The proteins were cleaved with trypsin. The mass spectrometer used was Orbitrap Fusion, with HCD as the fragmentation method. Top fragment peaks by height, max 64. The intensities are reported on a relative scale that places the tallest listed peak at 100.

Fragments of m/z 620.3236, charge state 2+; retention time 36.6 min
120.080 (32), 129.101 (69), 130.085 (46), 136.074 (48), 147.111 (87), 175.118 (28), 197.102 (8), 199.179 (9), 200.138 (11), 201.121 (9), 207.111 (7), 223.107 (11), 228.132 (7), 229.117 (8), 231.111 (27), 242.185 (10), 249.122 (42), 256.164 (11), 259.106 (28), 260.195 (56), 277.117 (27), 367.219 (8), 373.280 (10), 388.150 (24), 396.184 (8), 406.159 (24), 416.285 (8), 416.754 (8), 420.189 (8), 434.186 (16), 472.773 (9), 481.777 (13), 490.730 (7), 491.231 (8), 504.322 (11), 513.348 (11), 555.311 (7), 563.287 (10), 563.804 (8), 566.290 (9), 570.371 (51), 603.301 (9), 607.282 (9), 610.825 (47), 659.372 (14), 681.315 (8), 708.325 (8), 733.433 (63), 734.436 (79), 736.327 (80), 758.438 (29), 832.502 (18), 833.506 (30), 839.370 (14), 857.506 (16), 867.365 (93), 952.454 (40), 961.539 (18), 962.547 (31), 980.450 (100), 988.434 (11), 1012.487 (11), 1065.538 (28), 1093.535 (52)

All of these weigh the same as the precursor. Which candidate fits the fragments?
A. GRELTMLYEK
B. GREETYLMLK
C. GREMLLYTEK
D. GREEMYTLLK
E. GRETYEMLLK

GRETYEMLLK (E).

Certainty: confident
Matched peaks: y_1-H2O 129.101 | y_1-NH3 130.085 | immonium Y 136.074 | y_1 147.111 | b_2-NH3 197.102 | y_2-H2O 242.185 | y_2 260.195 | y_3 373.280 | b_7++ 434.186 | b_8++ 490.730 | b_8++ isotope 491.231 | y_4 504.322 | b_5 607.282 | a_6 708.325 | b_6 736.327 | a_7 839.370 | b_7 867.365 | a_8 952.454 | b_8 980.450 | a_9 1065.538 | b_9 1093.535
Probably mixed in: EFEVYGPIKR (2+), giving y_1 175.118 | b_2 277.117 | b_3 406.159 | y_4 513.348 | y_5 570.371 | y_6 733.433 | y_7 832.502 | y_8 961.539